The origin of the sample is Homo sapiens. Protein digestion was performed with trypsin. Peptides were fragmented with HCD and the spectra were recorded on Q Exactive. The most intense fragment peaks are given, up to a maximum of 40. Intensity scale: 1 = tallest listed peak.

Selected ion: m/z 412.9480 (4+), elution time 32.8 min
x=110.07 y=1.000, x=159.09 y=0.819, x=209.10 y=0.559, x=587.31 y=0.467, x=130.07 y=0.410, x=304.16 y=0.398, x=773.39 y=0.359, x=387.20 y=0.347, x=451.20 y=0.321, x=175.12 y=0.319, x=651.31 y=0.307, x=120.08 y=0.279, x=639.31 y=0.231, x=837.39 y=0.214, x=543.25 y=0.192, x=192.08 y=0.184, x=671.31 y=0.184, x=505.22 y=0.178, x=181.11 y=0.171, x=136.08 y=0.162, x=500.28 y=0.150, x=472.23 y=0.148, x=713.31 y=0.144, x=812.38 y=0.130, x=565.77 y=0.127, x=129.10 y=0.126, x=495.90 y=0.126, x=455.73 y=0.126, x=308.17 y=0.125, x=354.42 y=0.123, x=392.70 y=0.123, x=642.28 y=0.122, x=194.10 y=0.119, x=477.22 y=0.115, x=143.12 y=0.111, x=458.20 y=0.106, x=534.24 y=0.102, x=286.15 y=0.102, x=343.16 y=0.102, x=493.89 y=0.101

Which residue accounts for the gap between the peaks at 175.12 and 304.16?
Observed 129.04, residue mass 129.04, matched to glutamate (E).

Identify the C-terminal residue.
Arginine (R)

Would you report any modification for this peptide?
Yes, it has oxidation on M11.

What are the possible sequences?
VAHFGYHWSLM(+15.99)ER
Confidence: very high, 99%

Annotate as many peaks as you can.
110.07 (Imm-H), 120.08 (Imm-F), 136.08 (Imm-Y), 143.12 (a2), 159.09 (Imm-W), 175.12 (y1), 181.11 (AH-CO internal), 209.10 (AH internal), 286.15 (y2-H2O), 304.16 (y2), 308.17 (b3), 387.20 (y3-CH4SO), 451.20 (y3), 500.28 (y4-CH4SO), 505.22 (HFGY internal), 534.24 (b9-H2O(2+)), 543.25 (b9(2+)), 587.31 (y5-CH4SO), 639.31 (y10-CH4SO(2+)), 651.31 (y5), 671.31 (y10(2+)), 773.39 (y6-CH4SO), 812.38 (b7), 837.39 (y6)

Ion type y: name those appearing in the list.
y1, y2, y3, y5, y6 and y10.

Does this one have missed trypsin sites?
None present.

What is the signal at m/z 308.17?
Ion: b3. m/z: 308.17. Corresponds to the first 3 residues (VAH), charge 1+.